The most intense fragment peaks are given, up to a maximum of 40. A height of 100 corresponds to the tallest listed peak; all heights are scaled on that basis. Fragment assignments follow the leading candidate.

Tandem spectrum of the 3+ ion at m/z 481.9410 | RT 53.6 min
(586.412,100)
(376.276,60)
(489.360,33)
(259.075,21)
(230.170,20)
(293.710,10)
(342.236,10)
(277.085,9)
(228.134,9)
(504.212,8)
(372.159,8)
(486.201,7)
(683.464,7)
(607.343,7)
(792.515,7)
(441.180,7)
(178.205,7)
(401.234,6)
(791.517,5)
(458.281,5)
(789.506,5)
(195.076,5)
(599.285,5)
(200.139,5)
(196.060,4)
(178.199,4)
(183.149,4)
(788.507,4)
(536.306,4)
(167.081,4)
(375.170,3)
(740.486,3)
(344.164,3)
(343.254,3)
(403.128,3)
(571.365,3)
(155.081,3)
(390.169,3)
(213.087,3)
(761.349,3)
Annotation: {"y1 +K[TMT6plex]": 376.276, "y2 +L": 489.360, "y3 +P": 586.412, "y3²⁺": 293.710, "y4 +P": 683.464, "y4²⁺": 342.236, "y5 +G": 740.486, "b2 +EM[Oxidation]": 277.085, "b3 +L": 390.169, "b4 +N": 504.212, "b7 +ISG": 761.349, "b2-CH4SO": 213.087, "b2-H2O": 259.075, "b3-H2O": 372.159, "b4-H2O": 486.201, "b5-H2O": 599.285, "internal GP": 155.081, "internal LN-CO": 200.139, "internal LN": 228.134, "internal M[Oxidation]LN": 375.170, "intact tag": 230.170}
Likeliest peptide: EM[Oxidation]LNISGPPLK[TMT6plex]
Conf.: very strong
Alternatives: n/a
Modified residues: oxidation on M2 and a TMT 6/10/11-plex tag on K11
Chemical formula: C61[13C]4H111N14[15N]O19S
Monoisotopic mass: 1442.8006 Da
Precursor mass error: +0.4 ppm
Cleavages seen: 8 of 10
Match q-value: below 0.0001
Precursor neutral mass: 1442.801 Da
Order not shown by the fragments: E1-M2, I5-S6

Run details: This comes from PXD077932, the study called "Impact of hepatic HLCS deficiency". Biological source: Mus musculus. The sample: run type: fraction series; material: liver; genotype: Hlcs floxed; time: 24 h fasted; tmt mix: eGFP-injected control and iCre-injected Hlcs liver knockout; fraction: 15. Cleaved with trypsin. Mass spectrometer Orbitrap Fusion Lumos, fragmentation HCD.